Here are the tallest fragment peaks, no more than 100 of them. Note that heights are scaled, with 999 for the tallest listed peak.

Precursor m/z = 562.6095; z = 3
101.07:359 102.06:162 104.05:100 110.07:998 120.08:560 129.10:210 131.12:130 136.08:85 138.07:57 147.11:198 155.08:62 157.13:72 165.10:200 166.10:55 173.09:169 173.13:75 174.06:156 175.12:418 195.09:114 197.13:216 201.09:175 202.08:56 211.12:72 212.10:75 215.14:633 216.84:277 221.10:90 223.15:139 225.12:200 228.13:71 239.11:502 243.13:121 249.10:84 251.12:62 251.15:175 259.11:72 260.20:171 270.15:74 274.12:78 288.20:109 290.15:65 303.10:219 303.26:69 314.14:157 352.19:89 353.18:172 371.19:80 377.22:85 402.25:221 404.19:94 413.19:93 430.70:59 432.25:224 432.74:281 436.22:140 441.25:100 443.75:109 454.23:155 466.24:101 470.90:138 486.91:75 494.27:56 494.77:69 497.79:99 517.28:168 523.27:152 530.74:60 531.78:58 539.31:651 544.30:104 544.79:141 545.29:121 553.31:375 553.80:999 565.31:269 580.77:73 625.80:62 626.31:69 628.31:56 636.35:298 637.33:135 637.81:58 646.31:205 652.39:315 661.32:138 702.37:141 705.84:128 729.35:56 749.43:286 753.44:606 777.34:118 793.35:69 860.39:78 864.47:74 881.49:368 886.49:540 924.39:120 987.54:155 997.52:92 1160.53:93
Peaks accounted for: y1 +R 175.12, y2 +L 288.20, y4 +NY 565.31, y5 +H 702.37, y9 1160.53, y9²⁺ 580.77, y10²⁺ +L 637.33, y11²⁺ +H 705.84, y11³⁺ 470.90, b3 +FQH 413.19, y10-H2O²⁺ 628.31, b2-NH3 259.11, Imm-Q 101.07, Imm-E 102.06, Imm-H 110.07, Imm-F 120.08, Imm-Y 136.08
Best candidate: FQHLNESQHNYLR - confident
Taxon: Homo sapiens
Precursor neutral mass: 1684.807 Da
Order not shown by the fragments: F1-Q2, N5-Q8, N10-Y11
Likely also present: ELQTLHNLR/2 at m/z 562.32, with b2 243.13, b3 371.19, y3 402.25, y4 539.31, y5 652.39, y6 753.44, y7 881.49

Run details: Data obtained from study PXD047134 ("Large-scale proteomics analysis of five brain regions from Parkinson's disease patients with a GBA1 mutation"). In terms of species, the sample is from Homo sapiens. The sample: material: brain tissue; clinical group: control. Protease: trypsin. Precursors were fragmented using HCD; instrument: Q Exactive HF.